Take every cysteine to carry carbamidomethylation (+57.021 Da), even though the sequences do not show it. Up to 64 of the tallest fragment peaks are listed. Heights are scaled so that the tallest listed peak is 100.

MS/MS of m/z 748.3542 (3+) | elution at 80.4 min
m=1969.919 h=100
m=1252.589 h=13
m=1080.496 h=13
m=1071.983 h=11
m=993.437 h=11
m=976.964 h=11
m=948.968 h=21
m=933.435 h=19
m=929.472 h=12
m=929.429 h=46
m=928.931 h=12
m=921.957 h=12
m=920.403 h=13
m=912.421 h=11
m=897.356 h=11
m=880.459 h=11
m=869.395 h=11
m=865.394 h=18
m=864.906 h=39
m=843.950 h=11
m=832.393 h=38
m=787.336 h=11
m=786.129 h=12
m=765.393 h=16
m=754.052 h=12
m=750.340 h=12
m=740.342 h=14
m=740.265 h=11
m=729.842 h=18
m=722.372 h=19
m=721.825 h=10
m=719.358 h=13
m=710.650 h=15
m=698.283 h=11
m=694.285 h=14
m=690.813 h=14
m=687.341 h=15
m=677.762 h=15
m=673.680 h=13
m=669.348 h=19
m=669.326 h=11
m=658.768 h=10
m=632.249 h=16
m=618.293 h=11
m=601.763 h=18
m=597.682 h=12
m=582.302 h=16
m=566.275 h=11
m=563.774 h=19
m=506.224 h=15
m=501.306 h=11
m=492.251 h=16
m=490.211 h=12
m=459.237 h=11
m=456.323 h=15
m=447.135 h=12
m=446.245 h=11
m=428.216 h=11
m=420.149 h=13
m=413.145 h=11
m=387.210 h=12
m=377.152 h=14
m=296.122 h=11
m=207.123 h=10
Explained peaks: 582.30 y5, 669.33 y6, 832.39 y7, 933.44 y8, 1080.50 y9, 690.81 y12^2, 928.93 y16^2, 1969.92 y17, 387.21 b3, 750.34 b6, 428.22 y4-NH3, 920.40 y16-NH3^2, 976.96 y17-NH3^2
Hits:
- LCLESFLENGFTYSHPSNK (prob. 0.99)
Elemental formula: C100H147N25O32S
Mass error: +1.9 ppm
Intensity explained: 28%
Cleavages seen: 9 of 18
Protein match: LOW QUALITY PROTEIN: complement factor H-like (LOC109059329, A0A9Q9ZNG3)
Residues whose order the peaks leave open: L1-C2, E4-F6, E8-G10, H15-K19

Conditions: Cleaved with trypsin. Data were collected on timsTOF Pro.